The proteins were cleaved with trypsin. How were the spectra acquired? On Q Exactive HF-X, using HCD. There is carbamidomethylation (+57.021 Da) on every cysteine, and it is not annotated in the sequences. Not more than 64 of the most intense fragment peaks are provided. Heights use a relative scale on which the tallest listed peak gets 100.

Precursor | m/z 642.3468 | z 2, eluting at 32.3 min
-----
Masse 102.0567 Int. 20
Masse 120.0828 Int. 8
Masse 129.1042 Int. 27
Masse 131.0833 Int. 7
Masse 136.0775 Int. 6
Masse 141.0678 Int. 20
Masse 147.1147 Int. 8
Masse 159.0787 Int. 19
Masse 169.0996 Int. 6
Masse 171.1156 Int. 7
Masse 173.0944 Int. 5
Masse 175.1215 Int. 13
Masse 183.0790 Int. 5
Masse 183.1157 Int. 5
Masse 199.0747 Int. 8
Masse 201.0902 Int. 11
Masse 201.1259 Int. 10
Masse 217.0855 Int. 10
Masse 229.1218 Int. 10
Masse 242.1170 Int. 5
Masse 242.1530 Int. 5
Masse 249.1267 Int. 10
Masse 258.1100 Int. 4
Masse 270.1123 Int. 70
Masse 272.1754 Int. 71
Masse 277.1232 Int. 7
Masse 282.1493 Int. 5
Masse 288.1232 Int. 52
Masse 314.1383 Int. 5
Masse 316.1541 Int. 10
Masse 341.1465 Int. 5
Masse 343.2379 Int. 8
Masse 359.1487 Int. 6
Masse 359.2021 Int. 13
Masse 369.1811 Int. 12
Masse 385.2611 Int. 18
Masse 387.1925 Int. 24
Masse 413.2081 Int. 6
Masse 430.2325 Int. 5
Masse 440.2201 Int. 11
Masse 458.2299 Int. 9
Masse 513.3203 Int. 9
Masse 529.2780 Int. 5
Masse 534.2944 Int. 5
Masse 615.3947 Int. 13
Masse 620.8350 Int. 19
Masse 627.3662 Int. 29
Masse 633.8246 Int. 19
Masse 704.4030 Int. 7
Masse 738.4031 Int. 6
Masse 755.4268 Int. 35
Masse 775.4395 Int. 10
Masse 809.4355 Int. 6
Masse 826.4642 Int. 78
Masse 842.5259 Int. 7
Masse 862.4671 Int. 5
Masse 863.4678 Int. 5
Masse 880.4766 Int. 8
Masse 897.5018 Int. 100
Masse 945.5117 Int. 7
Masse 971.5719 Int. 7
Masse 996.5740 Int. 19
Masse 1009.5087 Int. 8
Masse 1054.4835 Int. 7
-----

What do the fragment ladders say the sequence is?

The neutral mass calculated from the precursor m/z 642.3468 and charge 2+ is 1282.679 Da.

The y ladder begins at 19.018 (water plus a proton) and is read from the C-terminus:
y1 175.1215: +156.1037 = R
y2 272.1754: +97.0539 = P
y3 385.2611: +113.0857 = L/I
y4 513.3203: +128.0592 = Q
y5 627.3662: +114.0459 = N
y6 755.4268: +128.0606 = Q
y7 826.4642: +71.0374 = A
y8 897.5018: +71.0376 = A
y9 996.5740: +99.0722 = V
What remains between the final y ion and the whole peptide (MH+)? 287.11 = tentatively T + W, order unknown

The b series is read from the N-terminus and starts from a proton (1.007):
b2 159.0787: +158.0714 = tentatively A + S, or G + T, order unknown
b3 288.1232: +129.0445 = E
b4 387.1925: +99.0693 = V
b5 458.2299: +71.0374 = A

Result: (158.0714 Da)EVAAQNQLPR, incomplete where a mass is shown. L is written for L/I.

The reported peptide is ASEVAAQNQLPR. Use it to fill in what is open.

158.0714 = AS (calculated 158.069)
Its calculated mass is 1282.663 Da, and the precursor gives 1282.679.

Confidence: very strong, 99%
Explained peaks: 897.5018 y8 | 826.4642 y7 | 272.1754 y2 | 270.1123 b3-18 | 288.1232 b3 | 755.4268 y6 | 627.3662 y5 | 387.1925 b4 | 102.0567 immonium E | 141.0678 b2-18 | 996.5740 y9 | 159.0787 b2 | 385.2611 y3 | 175.1215 y1 | 369.1811 b4-18 | 440.2201 b5-18 | 316.1541 int SEV | 201.1259 int EV-28 | 217.0855 int SE | 229.1218 int EV | 513.3203 y4 | 458.2299 b5 | 199.0747 int SE-18 | 880.4766 y8-17 | 131.0833 a2 | 171.1156 int VA | 738.4031 y6-17 | 809.4355 y7-17 | 430.2325 a5 | 242.1530 int QL